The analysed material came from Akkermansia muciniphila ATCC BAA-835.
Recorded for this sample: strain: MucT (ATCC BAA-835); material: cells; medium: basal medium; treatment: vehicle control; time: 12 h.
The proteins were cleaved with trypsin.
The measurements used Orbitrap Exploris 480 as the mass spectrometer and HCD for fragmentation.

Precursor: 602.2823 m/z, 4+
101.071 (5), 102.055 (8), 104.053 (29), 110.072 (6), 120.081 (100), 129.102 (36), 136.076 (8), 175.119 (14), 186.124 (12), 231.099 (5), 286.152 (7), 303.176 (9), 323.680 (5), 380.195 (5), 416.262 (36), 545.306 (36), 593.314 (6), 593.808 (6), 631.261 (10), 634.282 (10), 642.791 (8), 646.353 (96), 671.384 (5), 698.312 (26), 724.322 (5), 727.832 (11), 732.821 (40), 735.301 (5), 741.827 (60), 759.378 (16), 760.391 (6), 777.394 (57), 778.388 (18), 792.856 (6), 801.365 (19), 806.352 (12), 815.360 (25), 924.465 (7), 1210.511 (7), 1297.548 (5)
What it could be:
1. GKSDNEVMRFCQSFMTELQR (prob. 99%)
Mods: none | Calculated monoisotopic mass: 2405.0926 Da | Cleavages seen: 10 of 19 | Organism: Akkermansia muciniphila | Measured neutral mass: 2405.100 Da | Residues whose order the peaks leave open: G1-K2, S3-C11
Labelled peaks: 101.071 is imm Q | 102.055 is imm E | 104.053 is imm M | 120.081 is imm F | 175.119 is y1 | 186.124 is b2 | 231.099 is internal TE | 286.152 is y2-NH3 | 303.176 is y2 | 323.680 is y5++ | 380.195 is y6-H2O++ | 416.262 is y3 | 545.306 is y4 | 634.282 is b11++ | 646.353 is y5 | 698.312 is b12++ | 732.821 is b13-H2O++ | 741.827 is b13++ | 759.378 is y6-H2O | 777.394 is y6 | 806.352 is b14-H2O++ | 815.360 is b14++ | 924.465 is y7